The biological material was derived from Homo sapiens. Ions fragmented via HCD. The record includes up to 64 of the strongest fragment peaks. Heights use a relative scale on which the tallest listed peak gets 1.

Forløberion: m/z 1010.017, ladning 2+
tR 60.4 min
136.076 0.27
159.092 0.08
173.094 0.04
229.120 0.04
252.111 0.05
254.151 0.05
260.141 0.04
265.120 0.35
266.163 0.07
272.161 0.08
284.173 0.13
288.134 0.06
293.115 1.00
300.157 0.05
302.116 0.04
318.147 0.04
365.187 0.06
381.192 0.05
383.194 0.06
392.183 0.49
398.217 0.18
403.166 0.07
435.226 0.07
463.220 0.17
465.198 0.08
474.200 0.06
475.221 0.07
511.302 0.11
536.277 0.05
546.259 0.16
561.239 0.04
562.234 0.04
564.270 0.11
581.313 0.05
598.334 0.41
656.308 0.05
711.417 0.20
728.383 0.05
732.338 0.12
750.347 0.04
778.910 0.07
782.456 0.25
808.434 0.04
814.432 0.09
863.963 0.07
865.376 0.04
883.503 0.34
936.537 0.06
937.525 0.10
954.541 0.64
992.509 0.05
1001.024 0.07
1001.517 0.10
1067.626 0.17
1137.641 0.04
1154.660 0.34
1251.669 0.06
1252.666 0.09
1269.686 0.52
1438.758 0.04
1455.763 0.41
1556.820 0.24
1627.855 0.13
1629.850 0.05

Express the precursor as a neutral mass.
(m/z − 1.00728) × 2 = 2018.019 Da.

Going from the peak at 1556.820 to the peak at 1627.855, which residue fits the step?
A difference of 71.035 is observed; it matches alanine (A), residue mass 71.037.

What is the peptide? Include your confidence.
YEVATWDSIATALSLNHK
Chance of being right: 99%

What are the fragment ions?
[(284.173, "y2 +HK"), (398.217, "y3 +N"), (511.302, "y4 +L"), (598.334, "y5 +S"), (711.417, "y6 +L"), (782.456, "y7 +A"), (883.503, "y8 +T"), (954.541, "y9 +A"), (1067.626, "y10 +I"), (1154.660, "y11 +S"), (1269.686, "y12 +D"), (1455.763, "y13 +W"), (728.383, "y13^2"), (1556.820, "y14 +T"), (778.910, "y14^2"), (1627.855, "y15 +A"), (814.432, "y15^2"), (863.963, "y16^2 +V"), (293.115, "b2 +YE"), (392.183, "b3 +V"), (463.220, "b4 +A"), (564.270, "b5 +T"), (750.347, "b6 +W"), (865.376, "b7 +D"), (266.163, "y2-H2O"), (381.192, "y3-NH3"), (581.313, "y5-NH3"), (936.537, "y9-H2O"), (1137.641, "y11-NH3"), (1251.669, "y12-H2O"), (1252.666, "y12-NH3"), (546.259, "b5-H2O"), (732.338, "b6-H2O"), (265.120, "a2"), (435.226, "a4"), (536.277, "a5"), (173.094, "internal-AT"), (229.120, "internal-EV"), (252.111, "internal-NH"), (254.151, "internal-VAT-H2O"), (260.141, "internal-TW-CO"), (272.161, "internal-VAT"), (288.134, "internal-TW"), (300.157, "internal-EVA"), (302.116, "internal-WD"), (403.166, "internal-TWD"), (474.200, "internal-ATWD"), (136.076, "immonium Y"), (159.092, "immonium W")]

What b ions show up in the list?
b2, b3, b4, b5, b6 and b7.

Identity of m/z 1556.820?
m/z 1556.820 is y14: the last 14 residues (TWDSIATALSLNHK), charge 1+.

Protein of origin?
Glutamyl aminopeptidase (ENPEP, Q07075), residues 631 to 648.